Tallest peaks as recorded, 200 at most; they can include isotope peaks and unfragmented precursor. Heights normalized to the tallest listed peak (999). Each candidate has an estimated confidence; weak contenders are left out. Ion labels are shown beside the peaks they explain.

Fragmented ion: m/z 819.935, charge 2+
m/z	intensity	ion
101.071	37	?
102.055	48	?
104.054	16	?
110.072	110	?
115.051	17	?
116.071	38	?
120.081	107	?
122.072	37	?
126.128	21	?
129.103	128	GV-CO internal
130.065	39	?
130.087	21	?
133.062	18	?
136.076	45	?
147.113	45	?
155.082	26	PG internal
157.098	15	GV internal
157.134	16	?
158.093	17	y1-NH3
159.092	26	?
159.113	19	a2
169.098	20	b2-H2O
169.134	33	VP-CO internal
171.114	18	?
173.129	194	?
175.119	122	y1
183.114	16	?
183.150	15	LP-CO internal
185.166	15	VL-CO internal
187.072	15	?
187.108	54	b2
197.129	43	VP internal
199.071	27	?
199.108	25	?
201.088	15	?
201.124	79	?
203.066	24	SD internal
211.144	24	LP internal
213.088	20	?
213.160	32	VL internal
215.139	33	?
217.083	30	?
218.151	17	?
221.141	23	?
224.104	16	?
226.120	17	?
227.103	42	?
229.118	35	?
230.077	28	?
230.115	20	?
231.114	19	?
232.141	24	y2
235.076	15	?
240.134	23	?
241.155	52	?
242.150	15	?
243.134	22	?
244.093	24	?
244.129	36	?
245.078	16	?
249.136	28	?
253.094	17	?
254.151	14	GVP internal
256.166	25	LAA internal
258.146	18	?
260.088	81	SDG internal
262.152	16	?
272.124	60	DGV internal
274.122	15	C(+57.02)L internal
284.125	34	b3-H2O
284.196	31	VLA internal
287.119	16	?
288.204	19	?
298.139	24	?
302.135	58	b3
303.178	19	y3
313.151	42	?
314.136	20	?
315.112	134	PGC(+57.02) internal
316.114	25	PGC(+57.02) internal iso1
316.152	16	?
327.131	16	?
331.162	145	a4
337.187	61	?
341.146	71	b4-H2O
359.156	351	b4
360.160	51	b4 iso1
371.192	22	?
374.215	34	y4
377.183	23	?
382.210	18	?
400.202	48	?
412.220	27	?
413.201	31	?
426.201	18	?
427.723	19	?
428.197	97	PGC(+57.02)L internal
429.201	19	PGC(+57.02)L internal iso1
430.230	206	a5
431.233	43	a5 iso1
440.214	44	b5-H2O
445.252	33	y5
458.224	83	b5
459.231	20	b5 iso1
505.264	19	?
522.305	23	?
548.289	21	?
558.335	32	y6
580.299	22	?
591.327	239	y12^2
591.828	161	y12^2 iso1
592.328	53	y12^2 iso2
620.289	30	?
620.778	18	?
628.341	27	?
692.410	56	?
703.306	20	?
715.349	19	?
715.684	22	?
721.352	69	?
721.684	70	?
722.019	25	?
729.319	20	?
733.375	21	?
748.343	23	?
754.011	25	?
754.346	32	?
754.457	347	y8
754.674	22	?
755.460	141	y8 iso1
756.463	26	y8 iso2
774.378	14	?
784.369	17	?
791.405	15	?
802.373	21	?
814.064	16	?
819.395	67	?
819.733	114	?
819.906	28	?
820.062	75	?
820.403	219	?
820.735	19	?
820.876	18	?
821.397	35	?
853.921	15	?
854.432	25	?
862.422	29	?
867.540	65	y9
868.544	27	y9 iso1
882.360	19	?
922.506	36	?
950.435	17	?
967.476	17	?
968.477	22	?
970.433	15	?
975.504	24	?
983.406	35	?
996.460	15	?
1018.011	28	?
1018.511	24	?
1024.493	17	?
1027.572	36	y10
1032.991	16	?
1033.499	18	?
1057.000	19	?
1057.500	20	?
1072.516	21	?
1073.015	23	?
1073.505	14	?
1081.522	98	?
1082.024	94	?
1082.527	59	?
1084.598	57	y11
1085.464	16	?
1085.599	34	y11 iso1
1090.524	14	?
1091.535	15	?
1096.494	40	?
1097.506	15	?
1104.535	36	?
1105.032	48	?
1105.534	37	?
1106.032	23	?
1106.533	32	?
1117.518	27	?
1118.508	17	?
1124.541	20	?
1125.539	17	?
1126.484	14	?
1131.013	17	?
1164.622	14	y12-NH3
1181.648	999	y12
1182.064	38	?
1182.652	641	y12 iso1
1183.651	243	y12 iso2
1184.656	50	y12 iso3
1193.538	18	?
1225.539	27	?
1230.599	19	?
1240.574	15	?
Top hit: VSDGVPGC(+57.02)LPVLAAAGR
Estimated confidence: secure, 99%
Modifications: carbamidomethylation on C8
Monoisotopic mass: 1637.8559 Da
Share of listed intensity explained: 55%
Protein match: Methionine--tRNA ligase, cytoplasmic (MARS1, P56192)
Neutral mass: 1637.855 Da

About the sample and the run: The sample analysed here came from Homo sapiens. Recorded for this sample: material: bladder tissue; method: LC-MS/MS, Q Exactive HF. These are HCD spectra.